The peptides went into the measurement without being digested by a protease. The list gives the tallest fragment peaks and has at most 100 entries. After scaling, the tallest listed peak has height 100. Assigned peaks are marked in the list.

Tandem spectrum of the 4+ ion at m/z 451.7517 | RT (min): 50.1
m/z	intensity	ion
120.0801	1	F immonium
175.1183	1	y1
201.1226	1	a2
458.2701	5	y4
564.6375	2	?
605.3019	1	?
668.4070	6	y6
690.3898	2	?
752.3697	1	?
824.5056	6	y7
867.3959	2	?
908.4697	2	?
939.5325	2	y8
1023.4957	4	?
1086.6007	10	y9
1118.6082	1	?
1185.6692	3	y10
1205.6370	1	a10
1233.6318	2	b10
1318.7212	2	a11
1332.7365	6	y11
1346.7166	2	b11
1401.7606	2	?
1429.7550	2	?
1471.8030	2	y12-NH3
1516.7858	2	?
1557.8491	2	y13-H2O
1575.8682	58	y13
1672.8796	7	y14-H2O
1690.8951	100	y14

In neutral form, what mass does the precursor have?
1802.978 Da, calculated as (m/z − 1.00728) × 4.

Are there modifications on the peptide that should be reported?
No modifications to list.

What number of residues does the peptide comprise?
15 residues long.

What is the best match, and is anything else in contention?
LDSRFVFDRPLPVSR
Estimated probability: 0.99
Close rivals: nothing close

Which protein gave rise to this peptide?
Proteasome subunit alpha type-1 (PSMA1, Q3T0X5), residues 93 to 107.

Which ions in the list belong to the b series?
b10 and b11.

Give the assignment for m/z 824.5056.
Assignment for m/z 824.5056: y7, i.e. the last 7 residues (RPLPVSR), charge 1+.

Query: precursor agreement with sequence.
The calculated m/z equals 451.7521; accordingly, the error equals -0.8 ppm.